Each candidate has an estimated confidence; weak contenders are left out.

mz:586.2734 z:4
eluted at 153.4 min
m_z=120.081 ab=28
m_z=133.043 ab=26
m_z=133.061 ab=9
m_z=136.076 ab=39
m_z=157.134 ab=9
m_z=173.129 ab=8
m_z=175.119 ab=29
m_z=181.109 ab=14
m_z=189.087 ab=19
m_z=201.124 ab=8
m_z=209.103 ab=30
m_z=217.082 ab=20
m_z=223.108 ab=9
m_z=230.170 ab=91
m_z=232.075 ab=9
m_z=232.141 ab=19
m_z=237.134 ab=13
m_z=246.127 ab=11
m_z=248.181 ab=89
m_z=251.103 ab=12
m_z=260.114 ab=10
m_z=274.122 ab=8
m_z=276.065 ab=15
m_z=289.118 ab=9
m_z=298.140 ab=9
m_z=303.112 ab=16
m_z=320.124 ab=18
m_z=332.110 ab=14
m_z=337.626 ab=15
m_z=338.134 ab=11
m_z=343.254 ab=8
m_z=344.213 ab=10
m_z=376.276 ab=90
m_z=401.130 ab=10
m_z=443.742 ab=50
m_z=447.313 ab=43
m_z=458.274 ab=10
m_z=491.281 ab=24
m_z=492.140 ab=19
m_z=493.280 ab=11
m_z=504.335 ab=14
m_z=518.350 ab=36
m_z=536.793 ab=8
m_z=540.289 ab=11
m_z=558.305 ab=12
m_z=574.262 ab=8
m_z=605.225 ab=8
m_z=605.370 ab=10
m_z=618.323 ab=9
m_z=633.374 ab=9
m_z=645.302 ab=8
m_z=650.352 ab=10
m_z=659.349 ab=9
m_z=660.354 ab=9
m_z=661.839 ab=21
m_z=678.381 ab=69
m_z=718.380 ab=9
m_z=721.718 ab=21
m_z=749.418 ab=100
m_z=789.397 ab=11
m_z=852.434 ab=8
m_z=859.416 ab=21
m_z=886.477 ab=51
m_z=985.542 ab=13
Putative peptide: SEDC[+57.0215]LC[+57.0215]AALSSYVHAC[+57.0215]AAK[+229.1629] - 99%
PTMs: carbamidomethylation on C4, carbamidomethylation on C6, carbamidomethylation on C16 and a TMT 6/10/11-plex tag on K19; Calculated mass: 2341.0704 Da; Mass error: -2.5 ppm; Bonds covered: 14 of 18
Identified fragments: 133.043 Imm-C(cam), 136.076 Imm-Y, 173.129 internal LS-28, 181.109 internal HA-28, 189.087 a2, 201.124 internal LS, 209.103 internal HA, 217.082 b2, 223.108 internal SY-28, 230.170 whole tag, 232.075 internal C[+57.0215]A, 237.134 internal VH, 246.127 internal C[+57.0215]L-28, 251.103 internal SY, 274.122 internal C[+57.0215]L, 276.065 internal DC[+57.0215], 303.112 internal C[+57.0215]AA, 320.124 internal SSY-18, 332.110 b3, 338.134 internal SSY, 376.276 y1, 443.742 y6^2, 447.313 y2, 492.140 b4, 493.280 y7^2, 518.350 y3, 605.225 b5, 618.323 y9^2, 661.839 y10^2, 678.381 y4, 718.380 y11^2, 749.418 y5, 886.477 y6, 985.542 y7

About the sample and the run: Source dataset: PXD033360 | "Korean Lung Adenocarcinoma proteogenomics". This one is from Homo sapiens. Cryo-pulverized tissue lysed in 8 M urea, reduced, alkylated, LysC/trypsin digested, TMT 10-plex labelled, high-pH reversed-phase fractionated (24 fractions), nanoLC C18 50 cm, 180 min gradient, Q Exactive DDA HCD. Sample details: material: lung tissue; clinical group: never-smoker lung adenocarcinoma without EGFR or ALK alteration; extract: tryptic peptides, high-pH reversed-phase fraction, global proteome; fraction: 10. Proteins were digested with trypsin. For these measurements the instrument was Q Exactive and fragmentation was done by HCD.